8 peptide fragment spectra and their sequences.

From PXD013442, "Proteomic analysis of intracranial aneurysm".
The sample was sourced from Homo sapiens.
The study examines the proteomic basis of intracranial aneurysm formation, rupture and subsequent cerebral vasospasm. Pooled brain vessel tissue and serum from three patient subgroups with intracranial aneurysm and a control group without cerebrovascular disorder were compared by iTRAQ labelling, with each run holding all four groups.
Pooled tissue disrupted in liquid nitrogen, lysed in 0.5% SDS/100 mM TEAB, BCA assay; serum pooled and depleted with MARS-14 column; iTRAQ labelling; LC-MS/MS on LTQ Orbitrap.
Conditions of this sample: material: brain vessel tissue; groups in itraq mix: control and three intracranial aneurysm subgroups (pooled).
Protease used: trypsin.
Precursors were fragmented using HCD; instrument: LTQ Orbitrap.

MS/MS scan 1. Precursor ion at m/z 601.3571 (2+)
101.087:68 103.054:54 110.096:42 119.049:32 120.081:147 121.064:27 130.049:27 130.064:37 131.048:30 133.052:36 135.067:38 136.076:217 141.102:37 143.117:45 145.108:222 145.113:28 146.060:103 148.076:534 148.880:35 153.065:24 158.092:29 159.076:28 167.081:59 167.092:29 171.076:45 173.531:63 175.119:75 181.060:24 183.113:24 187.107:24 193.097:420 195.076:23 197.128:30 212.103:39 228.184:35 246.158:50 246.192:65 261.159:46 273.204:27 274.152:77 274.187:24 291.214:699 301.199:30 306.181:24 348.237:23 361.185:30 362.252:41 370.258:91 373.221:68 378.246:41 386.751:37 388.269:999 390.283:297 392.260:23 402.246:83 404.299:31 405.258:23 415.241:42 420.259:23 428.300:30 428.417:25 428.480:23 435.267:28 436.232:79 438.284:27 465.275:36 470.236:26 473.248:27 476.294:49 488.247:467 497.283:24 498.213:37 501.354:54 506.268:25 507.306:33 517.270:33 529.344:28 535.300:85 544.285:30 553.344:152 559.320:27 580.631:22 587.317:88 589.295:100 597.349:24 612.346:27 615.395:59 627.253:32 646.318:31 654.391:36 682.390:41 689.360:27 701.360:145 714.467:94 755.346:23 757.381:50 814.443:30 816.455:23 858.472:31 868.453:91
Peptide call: (itraq4)-EVDVNLPK(itraq4) - 99%
Formula: C48[13C]6H92N12[15N]2O16
Calculated mass: 1200.6958 Da
Intensity explained: 41%
Cleavages seen: 7 of 7
Source protein: Neuroblast differentiation-associated protein AHNAK (AHNAK, Q09666)
Organism: Homo sapiens
Observed mass: 1200.700 Da
Identified fragments: 145.108: cleaved tag; 246.158: a1; 273.204: y1-H2O; 274.152: b1; 274.187: y1-NH3; 291.214: y1; 370.258: y2-H2O; 373.221: b2; 388.269: y2; 470.236: b3-H2O; 488.247: b3; 501.354: y3; 559.320: a4; 587.317: b4; 615.395: y4; 701.360: b5; 714.467: y5; 814.443: b6

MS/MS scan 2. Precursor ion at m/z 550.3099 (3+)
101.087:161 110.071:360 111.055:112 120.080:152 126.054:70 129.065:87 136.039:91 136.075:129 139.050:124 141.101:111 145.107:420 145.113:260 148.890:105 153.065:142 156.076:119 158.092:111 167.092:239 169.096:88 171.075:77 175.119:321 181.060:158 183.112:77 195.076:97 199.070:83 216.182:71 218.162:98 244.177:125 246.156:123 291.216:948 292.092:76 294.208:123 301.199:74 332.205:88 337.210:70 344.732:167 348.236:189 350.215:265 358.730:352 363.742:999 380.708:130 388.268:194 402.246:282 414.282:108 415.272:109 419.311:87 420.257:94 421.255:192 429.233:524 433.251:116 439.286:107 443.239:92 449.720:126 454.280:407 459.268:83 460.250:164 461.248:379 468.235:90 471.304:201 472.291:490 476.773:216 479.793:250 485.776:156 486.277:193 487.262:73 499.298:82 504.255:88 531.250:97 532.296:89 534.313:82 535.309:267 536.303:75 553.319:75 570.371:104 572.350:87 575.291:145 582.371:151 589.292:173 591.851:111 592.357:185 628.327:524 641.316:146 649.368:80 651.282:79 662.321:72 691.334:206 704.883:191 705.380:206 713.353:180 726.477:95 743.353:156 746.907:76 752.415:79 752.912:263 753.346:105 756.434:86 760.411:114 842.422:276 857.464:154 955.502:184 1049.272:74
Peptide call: (itraq4)-LK(itraq4)GELESSDQVR - 90%
Formula: C64[13C]6H121N19[15N]2O24
Calculated mass: 1647.9035 Da
Intensity explained: 14%
Cleavages seen: 6 of 11
Source protein: Ribosome-binding protein 1 (RRBP1, Q9P2E9)
Organism: Homo sapiens
Observed mass: 1647.908 Da
Identified fragments: 145.107: cleaved tag; 158.092: y1-NH3; 175.119: y1; 294.208: b3 2+; 350.215: b4-NH3 2+; 358.730: b4 2+; 402.246: y3; 415.272: b5 2+; 479.793: b6 2+; 691.334: y6

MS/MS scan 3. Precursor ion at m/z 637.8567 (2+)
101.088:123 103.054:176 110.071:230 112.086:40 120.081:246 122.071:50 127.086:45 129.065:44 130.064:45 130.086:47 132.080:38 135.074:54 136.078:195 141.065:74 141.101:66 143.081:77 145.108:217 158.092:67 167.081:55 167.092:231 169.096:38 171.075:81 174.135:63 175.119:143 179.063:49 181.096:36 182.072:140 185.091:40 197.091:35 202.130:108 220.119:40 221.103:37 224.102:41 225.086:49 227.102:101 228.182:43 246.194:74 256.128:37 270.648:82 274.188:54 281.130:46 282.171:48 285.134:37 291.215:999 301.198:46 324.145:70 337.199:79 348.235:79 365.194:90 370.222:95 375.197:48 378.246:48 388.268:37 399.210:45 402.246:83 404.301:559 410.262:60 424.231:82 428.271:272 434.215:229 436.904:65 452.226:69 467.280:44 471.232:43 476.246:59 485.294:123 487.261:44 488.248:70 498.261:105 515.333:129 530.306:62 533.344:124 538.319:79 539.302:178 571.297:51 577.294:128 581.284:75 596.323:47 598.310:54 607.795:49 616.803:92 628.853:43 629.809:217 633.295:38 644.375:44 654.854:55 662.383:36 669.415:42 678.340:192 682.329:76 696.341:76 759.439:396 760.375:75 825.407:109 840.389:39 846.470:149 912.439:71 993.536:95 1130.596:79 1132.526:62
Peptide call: (itraq4)-HFSPEELK(itraq4) - 99%
Formula: C53[13C]6H91N13[15N]2O16
Calculated mass: 1273.6910 Da
Intensity explained: 35%
Cleavages seen: 7 of 7
Source protein: Alpha-crystallin B chain (CRYAB, P02511)
Organism: Homo sapiens
Observed mass: 1273.699 Da
Identified fragments: 110.071: imm H; 120.081: imm F; 145.108: cleaved tag; 274.188: y1-NH3; 282.171: b1; 291.215: y1; 404.301: y2; 498.261: b3-H2O; 515.333: y3-H2O; 533.344: y3; 628.853: p-H2O 2+; 644.375: y4-H2O; 662.383: y4; 759.439: y5; 846.470: y6; 993.536: y7

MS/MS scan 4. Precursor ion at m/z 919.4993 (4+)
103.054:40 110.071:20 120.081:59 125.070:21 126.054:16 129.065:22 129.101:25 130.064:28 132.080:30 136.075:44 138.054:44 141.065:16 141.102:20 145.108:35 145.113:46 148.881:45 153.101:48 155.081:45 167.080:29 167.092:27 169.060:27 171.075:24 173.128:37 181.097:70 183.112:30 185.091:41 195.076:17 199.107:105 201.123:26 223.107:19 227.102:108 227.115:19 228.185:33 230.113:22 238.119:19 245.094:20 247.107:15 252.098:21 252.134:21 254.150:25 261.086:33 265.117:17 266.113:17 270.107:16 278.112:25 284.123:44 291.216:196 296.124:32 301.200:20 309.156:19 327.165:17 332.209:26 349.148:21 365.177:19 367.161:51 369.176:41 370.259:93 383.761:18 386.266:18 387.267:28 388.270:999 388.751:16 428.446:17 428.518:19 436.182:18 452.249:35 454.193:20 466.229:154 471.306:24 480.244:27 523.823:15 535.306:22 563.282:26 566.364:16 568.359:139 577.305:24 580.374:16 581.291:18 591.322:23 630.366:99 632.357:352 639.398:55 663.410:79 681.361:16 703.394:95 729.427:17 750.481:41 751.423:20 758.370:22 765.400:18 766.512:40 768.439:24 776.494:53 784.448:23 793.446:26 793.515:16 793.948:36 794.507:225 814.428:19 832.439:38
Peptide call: (itraq4)-K(itraq4)YTLPPGVDPTQVSSSLSPEGTLTVEAPM(ox)PK(itraq4) - 90%
Formula: C155[13C]9H268N37[15N]3O52S
Calculated mass: 3673.9490 Da
Intensity explained: 73%
Cleavages seen: 12 of 30
Source protein: Heat shock protein beta-1 (HSPB1, P04792)
Organism: Homo sapiens
Observed mass: 3673.968 Da
Identified fragments: 136.075: imm Y; 155.081: PG internal; 167.080: SP-H2O internal; 173.128: SL-CO internal; 181.097: PT-H2O internal; 183.112: SL-H2O internal; 185.091: SP internal; 199.107: PT internal; 201.123: SL internal; 227.102: PE internal; 230.113: TQ internal; 245.094: PM(ox) internal; 247.107: YT-H2O internal; 252.134: PPG internal; 254.150: PGV internal; 265.117: YT internal; 266.113: PEG-H2O internal; 284.123: PEG internal; 291.216: y1; 309.156: PTQ-H2O internal; 327.165: PTQ internal; 332.209: b3-H2O 2+; 369.176: PGVD internal; 370.259: y2-H2O; 388.270: y2; 388.751: b4-H2O 2+; 466.229: PPGVD internal; 471.306: y3-CH4SO; 535.306: y3; 563.282: PPGVDP internal; 568.359: y4-CH4SO; 580.374: b2; 630.366: b9 2+; 632.357: y4; 639.398: y5-CH4SO; 663.410: b3-H2O; 703.394: y5; 729.427: b11 2+; 765.400: y13 2+; 766.512: a4; 768.439: y6-CH4SO; 776.494: b4-H2O; 784.448: b12-H2O 2+; 793.446: b12 2+; 793.948: b12 2+ isotope; 794.507: b4; 814.428: y6-H2O; 832.439: y6

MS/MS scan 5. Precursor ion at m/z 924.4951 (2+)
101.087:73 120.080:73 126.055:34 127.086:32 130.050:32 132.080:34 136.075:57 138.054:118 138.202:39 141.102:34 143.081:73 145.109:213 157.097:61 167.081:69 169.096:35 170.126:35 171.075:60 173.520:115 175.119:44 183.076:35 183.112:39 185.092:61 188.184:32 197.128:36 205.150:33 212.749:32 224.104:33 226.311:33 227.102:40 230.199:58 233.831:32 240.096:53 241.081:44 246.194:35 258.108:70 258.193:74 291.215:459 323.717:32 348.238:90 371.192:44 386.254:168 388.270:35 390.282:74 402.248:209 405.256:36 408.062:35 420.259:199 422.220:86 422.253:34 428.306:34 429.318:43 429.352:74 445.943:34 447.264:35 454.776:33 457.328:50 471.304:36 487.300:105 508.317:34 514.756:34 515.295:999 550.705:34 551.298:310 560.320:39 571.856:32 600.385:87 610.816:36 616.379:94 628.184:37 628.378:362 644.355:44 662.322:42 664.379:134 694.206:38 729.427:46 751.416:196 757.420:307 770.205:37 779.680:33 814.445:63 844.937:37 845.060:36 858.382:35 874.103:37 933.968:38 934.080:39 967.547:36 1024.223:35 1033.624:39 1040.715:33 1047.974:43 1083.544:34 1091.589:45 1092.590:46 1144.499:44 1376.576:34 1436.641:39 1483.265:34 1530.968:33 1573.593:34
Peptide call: (itraq4)-LQEIEGPSVSIMEK(itraq4) - 90%
Formula: C75[13C]6H138N18[15N]2O26S
Calculated mass: 1846.9954 Da
Intensity explained: 58%
Cleavages seen: 11 of 13
Source protein: Collagen alpha-1(XIV) chain (COL14A1, Q05707)
Organism: Homo sapiens
Observed mass: 1846.976 Da
Identified fragments: 145.109: cleaved tag; 157.097: PS-CO internal; 167.081: PS-H2O internal; 185.092: PS internal; 230.199: a1; 240.096: QE-H2O internal; 258.108: QE internal; 258.193: b1; 291.215: y1; 371.192: QEI internal; 386.254: b2; 402.248: y2-H2O; 420.259: y2; 487.300: a3; 515.295: b3; 551.298: y3; 600.385: a4; 610.816: y10 2+; 628.378: b4; 664.379: y4; 729.427: a5; 751.416: y5; 757.420: b5; 814.445: b6; 1091.589: y9; 1092.590: y9 isotope

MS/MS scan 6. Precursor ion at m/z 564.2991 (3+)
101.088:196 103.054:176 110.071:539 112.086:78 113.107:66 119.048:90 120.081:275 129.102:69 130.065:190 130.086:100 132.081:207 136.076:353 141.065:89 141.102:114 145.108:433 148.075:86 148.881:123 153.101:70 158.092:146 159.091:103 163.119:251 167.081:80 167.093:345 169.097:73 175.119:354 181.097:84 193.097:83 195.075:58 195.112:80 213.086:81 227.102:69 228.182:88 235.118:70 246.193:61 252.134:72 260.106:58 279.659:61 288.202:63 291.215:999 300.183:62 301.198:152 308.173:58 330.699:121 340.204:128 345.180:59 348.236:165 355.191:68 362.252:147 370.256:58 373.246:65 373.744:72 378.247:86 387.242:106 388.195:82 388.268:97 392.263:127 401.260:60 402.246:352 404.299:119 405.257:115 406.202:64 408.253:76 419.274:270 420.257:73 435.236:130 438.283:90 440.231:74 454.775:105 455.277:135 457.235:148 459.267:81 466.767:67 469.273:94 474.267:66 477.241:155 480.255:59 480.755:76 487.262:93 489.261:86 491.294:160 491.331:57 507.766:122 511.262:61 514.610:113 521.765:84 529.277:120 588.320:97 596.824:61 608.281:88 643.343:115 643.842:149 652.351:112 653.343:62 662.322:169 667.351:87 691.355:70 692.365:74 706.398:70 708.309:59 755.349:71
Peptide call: (itraq4)-QDK(itraq4)IYFMAGSSR - 99%
Formula: C69[13C]6H119N19[15N]2O21S
Calculated mass: 1689.8752 Da
Intensity explained: 22%
Cleavages seen: 8 of 11
Source protein: Endoplasmin (HSP90B1, P14625)
Organism: Homo sapiens
Observed mass: 1689.875 Da
Identified fragments: 112.086: imm R-NH3; 120.081: imm F; 136.076: imm Y; 145.108: cleaved tag; 158.092: y1-NH3; 175.119: y1; 330.699: b3 2+; 387.242: b4 2+; 388.195: b2; 406.202: y4; 435.236: y10 3+; 477.241: y5; 608.281: y6; 643.343: b8 2+; 643.842: y10-NH3 2+; 652.351: y10 2+; 755.349: y7

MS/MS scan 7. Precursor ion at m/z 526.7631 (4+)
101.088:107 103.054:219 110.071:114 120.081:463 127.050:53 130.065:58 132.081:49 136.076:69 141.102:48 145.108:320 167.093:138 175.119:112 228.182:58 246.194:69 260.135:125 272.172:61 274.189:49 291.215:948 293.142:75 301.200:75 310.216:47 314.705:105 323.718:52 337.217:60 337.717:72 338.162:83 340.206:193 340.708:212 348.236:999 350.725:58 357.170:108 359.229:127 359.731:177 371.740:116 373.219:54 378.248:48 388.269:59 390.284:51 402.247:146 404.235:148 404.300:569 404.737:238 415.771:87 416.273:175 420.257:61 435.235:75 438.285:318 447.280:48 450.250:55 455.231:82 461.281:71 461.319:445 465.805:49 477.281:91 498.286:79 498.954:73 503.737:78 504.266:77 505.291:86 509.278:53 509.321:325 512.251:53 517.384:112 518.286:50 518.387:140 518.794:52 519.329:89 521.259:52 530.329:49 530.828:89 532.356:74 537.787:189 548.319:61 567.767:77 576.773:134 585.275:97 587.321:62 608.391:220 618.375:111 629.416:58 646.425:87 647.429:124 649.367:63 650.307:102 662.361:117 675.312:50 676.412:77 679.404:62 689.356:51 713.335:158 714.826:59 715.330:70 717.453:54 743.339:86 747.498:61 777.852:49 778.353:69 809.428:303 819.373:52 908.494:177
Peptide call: (itraq4)-DSGRDYVSQFEGSALGK(itraq4) - 90%
Formula: C85[13C]6H142N24[15N]2O31
Calculated mass: 2103.0476 Da
Intensity explained: 34%
Cleavages seen: 10 of 16
Source protein: Apolipoprotein A-I (APOA1, P02647)
Organism: Homo sapiens
Observed mass: 2103.023 Da
Identified fragments: 120.081: imm F; 136.076: imm Y; 145.108: cleaved tag; 260.135: b1; 274.189: y1-NH3; 291.215: y1; 338.162: b5 2+; 348.236: y2; 461.319: y3; 503.737: b8-H2O 2+; 532.356: y4; 567.767: b9-H2O 2+; 576.773: b9 2+; 650.307: b10 2+; 675.312: b5; 676.412: y6; 714.826: b11 2+; 715.330: b11 2+ isotope; 743.339: b12 2+; 777.852: b13-H2O 2+; 778.353: b13-H2O 2+ isotope

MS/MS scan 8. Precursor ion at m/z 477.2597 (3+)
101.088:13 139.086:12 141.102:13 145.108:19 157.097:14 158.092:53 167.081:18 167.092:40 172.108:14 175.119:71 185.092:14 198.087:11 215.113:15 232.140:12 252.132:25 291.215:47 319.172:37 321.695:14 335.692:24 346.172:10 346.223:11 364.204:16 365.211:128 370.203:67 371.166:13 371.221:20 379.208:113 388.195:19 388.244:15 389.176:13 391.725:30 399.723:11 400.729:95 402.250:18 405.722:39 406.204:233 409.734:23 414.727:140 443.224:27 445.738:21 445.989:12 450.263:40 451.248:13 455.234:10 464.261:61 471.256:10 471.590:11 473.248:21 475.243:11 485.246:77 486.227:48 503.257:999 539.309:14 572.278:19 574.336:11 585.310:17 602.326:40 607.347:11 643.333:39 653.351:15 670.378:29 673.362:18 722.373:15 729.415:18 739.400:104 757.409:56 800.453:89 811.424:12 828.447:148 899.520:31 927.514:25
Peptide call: (itraq4)-SRPAGGSAVPSSGR - 99%
Formula: C55[13C]3H100N21[15N]O20
Calculated mass: 1428.7555 Da
Intensity explained: 78%
Cleavages seen: 10 of 13
Source protein: Tensin-1 (TNS1, Q9HBL0)
Organism: Homo sapiens
Observed mass: 1428.757 Da
Identified fragments: 157.097: PS-CO internal; 158.092: y1-NH3; 167.081: PS-H2O internal; 175.119: y1; 185.092: PS internal; 215.113: y2-NH3; 232.140: b1; 252.132: y5 2+; 319.172: y3; 335.692: b6 2+; 370.203: b7-H2O 2+; 371.221: b2-NH3; 379.208: b7 2+; 388.195: y4-H2O; 388.244: b2; 389.176: y4-NH3; 405.722: b8-H2O 2+; 406.204: y4; 414.727: b8 2+; 464.261: b9 2+; 471.256: p-H2O 3+; 471.590: p-NH3 3+; 473.248: y11 2+; 485.246: y5-H2O; 486.227: y5-NH3; 503.257: y5; 539.309: b4-NH3; 602.326: y6; 653.351: b6-NH3; 670.378: b6; 673.362: y7; 729.415: a7; 739.400: b7-H2O; 757.409: b7; 800.453: a8; 811.424: b8-NH3; 828.447: b8; 899.520: a9; 927.514: b9